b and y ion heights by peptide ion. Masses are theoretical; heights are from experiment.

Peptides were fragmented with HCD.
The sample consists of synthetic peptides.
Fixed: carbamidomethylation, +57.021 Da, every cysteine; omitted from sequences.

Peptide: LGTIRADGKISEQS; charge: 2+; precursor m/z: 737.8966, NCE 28
234.1084 62 y_2
450.1831 25 y_4
513.3087 12 b_10++
556.8248 12 b_11++
621.3461 50 b_12++
685.3754 100 b_13++
727.4097 62 b_7
748.3835 38 y_7
912.5261 50 b_9
1025.6102 75 b_10
1112.6422 12 b_11
1241.6848 38 b_12

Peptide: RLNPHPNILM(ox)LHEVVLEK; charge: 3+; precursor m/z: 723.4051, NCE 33
147.1128 50 y_1
276.1554 13 y_2
309.6772 7 b_5++
358.2036 4 b_6++
384.2354 13 b_3
389.2395 15 y_3
415.2250 60 b_7++
427.2425 4 y_7++
471.7670 38 b_8++
481.2881 9 b_4
488.3079 7 y_4
528.3091 26 b_9++
587.3763 6 y_5
601.8268 24 b_10++
613.8443 3 y_10++
618.3470 100 b_5
658.3688 10 b_11++
670.3864 3 y_11++
716.4189 6 y_6
726.8983 10 b_12++
727.4078 9 y_12++
775.9342 12 y_13++
791.4196 32 b_13++
829.4427 4 b_7
840.9538 28 b_14++
853.4778 12 y_7
890.4880 15 b_15++
942.5268 6 b_8
966.5618 10 y_8
1113.5973 7 y_9
1202.6462 4 b_10
1315.7303 6 b_11

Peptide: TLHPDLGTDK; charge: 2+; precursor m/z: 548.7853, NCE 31
147.1128 39 y_1
215.1390 5 b_2
262.1397 8 y_2
352.1979 57 b_3
363.1874 3 y_3
373.1900 3 y_7++
420.2089 6 y_4
441.7194 83 y_8++
498.2614 2 y_9++
533.2930 18 y_5
564.2776 10 b_5
648.3199 9 y_6
745.3727 100 y_7
882.4316 11 y_8
950.4578 4 b_9

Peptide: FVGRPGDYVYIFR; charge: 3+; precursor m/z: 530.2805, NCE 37
175.1190 31 y_1
247.1441 6 b_2
299.6710 1 y_4++
322.1874 19 y_2
365.1876 2 b_7++
435.2714 24 y_3
446.7192 2 b_8++
460.2667 5 b_4
565.2875 8 y_9++
598.3348 63 y_4
643.3380 1 y_10++
671.8488 100 y_11++
697.4032 12 y_5
721.3830 42 y_12++
729.3679 56 b_7
860.4665 19 y_6
892.4312 21 b_8
975.4935 3 y_7
991.4996 4 b_9
1032.5149 5 y_8
1129.5676 28 y_9

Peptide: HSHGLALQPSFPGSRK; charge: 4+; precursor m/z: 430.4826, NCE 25
210.0929 2 b_4++
266.6350 6 b_5++
272.6637 56 y_5++
282.1523 5 b_8+++
292.4960 1 y_8+++
302.1535 13 b_6++
343.5139 7 b_10+++
346.1979 6 y_6++
358.6956 16 b_7++
390.2459 1 y_3
419.1786 4 b_4
422.7249 86 b_8++
438.2403 25 y_8++
447.2674 11 y_4
471.2512 3 b_9++
502.2696 2 y_9++
514.7672 12 b_10++
532.2626 4 b_5
544.3202 100 y_5
558.8116 2 y_10++
594.3302 5 y_11++
603.2997 12 b_6
691.3886 14 y_6
716.3839 13 b_7
778.4206 3 y_7
844.4424 16 b_8
875.4734 5 y_8

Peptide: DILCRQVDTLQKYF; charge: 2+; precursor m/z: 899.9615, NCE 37
166.0863 10 y_1
229.1183 32 b_2
329.1496 18 y_2
342.2024 12 b_3
443.2342 3 b_7++
457.2445 21 y_3
502.2330 3 b_4
551.2715 10 b_9++
585.3031 3 y_4
658.3341 15 b_5
786.3927 14 b_6
817.4219 19 b_13++
885.4611 26 b_7
1000.4880 100 b_8
1101.5358 53 b_9
1214.6198 30 b_10
1342.6783 33 b_11
1470.7733 3 b_12

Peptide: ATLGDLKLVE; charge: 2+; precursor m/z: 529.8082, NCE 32
148.0604 55 y_1
173.0921 68 b_2
247.1288 18 y_2
443.7658 8 y_8++
488.3079 23 y_4
571.3086 12 b_6
601.3920 27 y_5
699.4036 12 b_7
716.4189 19 y_6
773.4404 100 y_7
812.4876 48 b_8
886.5244 57 y_8
911.5560 12 b_9
987.5721 7 y_9

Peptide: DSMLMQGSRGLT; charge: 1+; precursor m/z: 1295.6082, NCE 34
203.0663 2 b_2
334.1067 35 b_3
446.2722 6 y_4
447.1908 45 b_4
533.3042 5 y_5
578.2313 13 b_5
590.3256 10 y_6
706.2899 5 b_6
718.3842 5 y_7
763.3113 6 b_7
849.4247 7 y_8
850.3433 3 b_8
962.5088 4 y_9
1006.4445 22 b_9
1063.4659 6 b_10
1093.5493 2 y_10
1176.5500 13 b_11
1180.5813 100 y_11

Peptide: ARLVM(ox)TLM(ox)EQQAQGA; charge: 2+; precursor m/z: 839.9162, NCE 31
147.0764 9 y_2
228.1455 15 b_2
275.1350 62 y_3
341.2296 11 b_3
346.1721 23 y_4
401.2362 7 b_7++
440.2980 51 b_4
474.2307 14 y_5
474.7539 24 b_8++
539.2752 26 b_9++
587.3334 54 b_5
602.2892 5 y_6
603.3045 53 b_10++
667.3338 88 b_11++
688.3810 28 b_6
702.8524 98 b_12++
766.8816 10 b_13++
795.3923 25 b_14++
801.4651 100 b_7
878.3672 4 y_8
948.5005 64 b_8
1077.5431 57 b_9
1205.6017 78 b_10
1333.6603 49 b_11
1404.6974 57 b_12

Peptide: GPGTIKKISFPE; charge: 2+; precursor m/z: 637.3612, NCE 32
148.0604 4 y_1
155.0815 6 b_2
212.1030 3 b_3
245.1132 100 y_2
313.1506 4 b_4
392.1816 7 y_3
426.2347 3 b_5
515.3082 2 b_10++
531.8134 2 y_9++
563.8346 4 b_11++
608.8505 4 y_11++
682.4246 4 b_7
720.3926 3 y_6
795.5087 5 b_8
848.4876 8 y_7
882.5407 6 b_9
961.5717 3 y_8
1029.6091 34 b_10
1119.6409 2 y_10

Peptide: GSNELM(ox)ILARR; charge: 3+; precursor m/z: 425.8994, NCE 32
145.0608 33 b_2
175.1190 57 y_1
258.1743 12 y_4++
314.7163 37 y_5++
388.2340 100 y_6++
402.2572 14 y_3
444.7760 82 y_7++
509.2973 65 y_8++
515.3412 8 y_4
566.3188 78 y_9++
628.4253 4 y_5

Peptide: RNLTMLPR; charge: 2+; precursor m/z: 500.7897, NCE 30
175.1190 54 y_1
271.1513 48 b_2
272.1717 29 y_2
365.7177 19 y_6++
384.2354 6 b_3
385.2558 5 y_3
422.7391 21 y_7++
485.2831 13 b_4
516.2963 31 y_4
616.3235 49 b_5
617.3439 62 y_5
729.4076 100 b_6
730.4280 100 y_6
826.4604 19 b_7
844.4709 73 y_7

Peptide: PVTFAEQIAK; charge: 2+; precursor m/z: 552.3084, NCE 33
147.1128 53 y_1
197.1284 44 b_2
218.1499 15 y_2
298.1761 19 b_3
331.2340 11 y_3
445.2445 5 b_4
459.2926 8 y_4
516.2817 10 b_5
588.3351 11 y_5
645.3243 6 b_6
659.3723 22 y_6
773.3828 7 b_7
806.4407 28 y_7
907.4883 100 y_8
1006.5568 19 y_9